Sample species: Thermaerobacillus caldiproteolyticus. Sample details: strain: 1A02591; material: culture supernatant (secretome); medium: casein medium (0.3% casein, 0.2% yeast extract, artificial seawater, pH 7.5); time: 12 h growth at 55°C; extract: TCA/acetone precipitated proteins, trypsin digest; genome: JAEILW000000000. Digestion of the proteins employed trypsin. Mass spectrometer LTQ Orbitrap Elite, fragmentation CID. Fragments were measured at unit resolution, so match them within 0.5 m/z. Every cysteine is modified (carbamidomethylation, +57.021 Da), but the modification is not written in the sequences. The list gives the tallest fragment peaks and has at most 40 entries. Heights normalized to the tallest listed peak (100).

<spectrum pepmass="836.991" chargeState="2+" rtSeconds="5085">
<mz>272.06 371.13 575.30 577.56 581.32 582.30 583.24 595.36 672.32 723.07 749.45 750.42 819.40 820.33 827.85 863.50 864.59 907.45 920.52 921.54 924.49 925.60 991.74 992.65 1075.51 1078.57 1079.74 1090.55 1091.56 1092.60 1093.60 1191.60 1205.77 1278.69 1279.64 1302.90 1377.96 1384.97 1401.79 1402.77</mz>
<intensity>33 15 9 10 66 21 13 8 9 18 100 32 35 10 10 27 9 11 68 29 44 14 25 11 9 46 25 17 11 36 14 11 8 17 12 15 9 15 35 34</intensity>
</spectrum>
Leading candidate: VPVVSLSAGNPAPIVPR
Estimated confidence: 0.99
Lower-ranked matches: n/a
Modifications: none
Monoisotopic mass: 1671.9672 Da
Protein match: Probable nitronate monooxygenase (HNR31_001953, A0A7V9Z6W6)
Marked peaks: 272.06 y_2, 371.13 y_3, 581.32 y_5, 749.45 y_7, 863.50 y_8, 920.52 y_9, 991.74 y_10, 1078.57 y_11, 1191.60 y_12, 1278.69 y_13, 1377.96 y_14, 595.36 b_6, 924.49 b_10, 1092.60 b_12, 1401.79 b_15, 907.45 b_10-NH3, 1075.51 b_12-NH3, 827.85 prec-H2O^2+, 582.30 y_5 isotope, 750.42 y_7 isotope, 864.59 y_8 isotope, 921.54 y_9 isotope, 925.60 b_10 isotope, 992.65 y_10 isotope, 1079.74 y_11 isotope, 1093.60 b_12 isotope, 1279.64 y_13 isotope, 1402.77 b_15 isotope